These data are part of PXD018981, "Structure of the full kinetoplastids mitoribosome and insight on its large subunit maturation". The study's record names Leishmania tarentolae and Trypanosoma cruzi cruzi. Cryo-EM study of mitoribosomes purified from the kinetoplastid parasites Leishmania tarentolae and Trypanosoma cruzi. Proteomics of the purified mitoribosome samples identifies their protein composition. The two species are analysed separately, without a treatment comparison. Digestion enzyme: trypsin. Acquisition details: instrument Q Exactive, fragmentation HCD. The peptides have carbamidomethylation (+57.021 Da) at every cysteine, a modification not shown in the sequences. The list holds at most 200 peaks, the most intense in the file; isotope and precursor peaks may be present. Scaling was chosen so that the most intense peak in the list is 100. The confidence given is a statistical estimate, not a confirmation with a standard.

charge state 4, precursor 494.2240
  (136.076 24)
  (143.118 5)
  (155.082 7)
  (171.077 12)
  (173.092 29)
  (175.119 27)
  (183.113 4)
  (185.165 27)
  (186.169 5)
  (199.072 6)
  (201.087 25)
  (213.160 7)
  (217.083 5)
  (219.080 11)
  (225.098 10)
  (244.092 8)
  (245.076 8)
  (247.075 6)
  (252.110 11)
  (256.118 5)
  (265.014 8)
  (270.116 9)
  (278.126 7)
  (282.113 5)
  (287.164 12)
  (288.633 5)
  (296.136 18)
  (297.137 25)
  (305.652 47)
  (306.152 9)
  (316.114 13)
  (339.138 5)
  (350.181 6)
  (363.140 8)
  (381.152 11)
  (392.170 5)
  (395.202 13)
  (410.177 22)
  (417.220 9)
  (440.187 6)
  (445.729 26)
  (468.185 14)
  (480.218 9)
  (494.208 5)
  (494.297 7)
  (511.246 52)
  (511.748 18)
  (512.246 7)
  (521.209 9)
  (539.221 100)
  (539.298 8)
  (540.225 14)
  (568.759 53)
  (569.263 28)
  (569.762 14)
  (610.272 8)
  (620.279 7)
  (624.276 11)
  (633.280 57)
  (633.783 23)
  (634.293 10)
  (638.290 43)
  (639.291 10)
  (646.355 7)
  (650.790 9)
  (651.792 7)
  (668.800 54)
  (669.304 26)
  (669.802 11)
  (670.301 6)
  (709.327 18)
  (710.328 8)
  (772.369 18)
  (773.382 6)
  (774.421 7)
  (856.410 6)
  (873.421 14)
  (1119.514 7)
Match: ASHNEVAEDMTSERQNR, 99%
Modifications: none
Molecular formula: C76H124N28O32S
Theoretical neutral mass: 1972.8657 Da
Share of listed intensity explained: 76%
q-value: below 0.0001
Measured neutral mass: 1972.867 Da
Residues whose order the peaks leave open: A1-H3, S12-E13, Q15-N16
Peaks accounted for: 173.09 = int. AE-CO | 175.12 = y1 | 199.07 = int. SE-H2O | 201.09 = int. AE | 217.08 = int. SE | 219.08 = int. DM-CO | 225.10 = int. SH | 244.09 = int. NE | 245.08 = int. ED | 247.08 = int. DM | 252.11 = int. HN | 270.12 = b5^2 | 278.13 = b3-H2O | 287.16 = y4^2 | 296.14 = b3 | 316.11 = int. AED | 363.14 = int. HNE-H2O | 381.15 = int. HNE | 392.17 = b4-H2O | 395.20 = y6^2 | 410.18 = b4 | 417.22 = y3 | 445.73 = y7^2 | 468.19 = int. SHNE | 480.22 = int. HNEV | 511.25 = y8^2 | 511.75 = y8^2 isotope | 512.25 = y8^2 2nd isotope | 521.21 = b5-H2O | 539.22 = b5 | 540.23 = b5 isotope | 568.76 = y9^2 | 569.26 = y9^2 isotope | 569.76 = y9^2 2nd isotope | 620.28 = b6-H2O | 624.28 = y10-H2O^2 | 633.28 = y10^2 | 633.78 = y10^2 isotope | 638.29 = b6 | 639.29 = b6 isotope | 668.80 = y11^2 | 669.30 = y11^2 isotope | 669.80 = y11^2 2nd isotope | 670.30 = y11^2 3rd isotope | 709.33 = b7 | 710.33 = b7 isotope | 772.37 = y6-NH3 | 873.42 = y7-NH3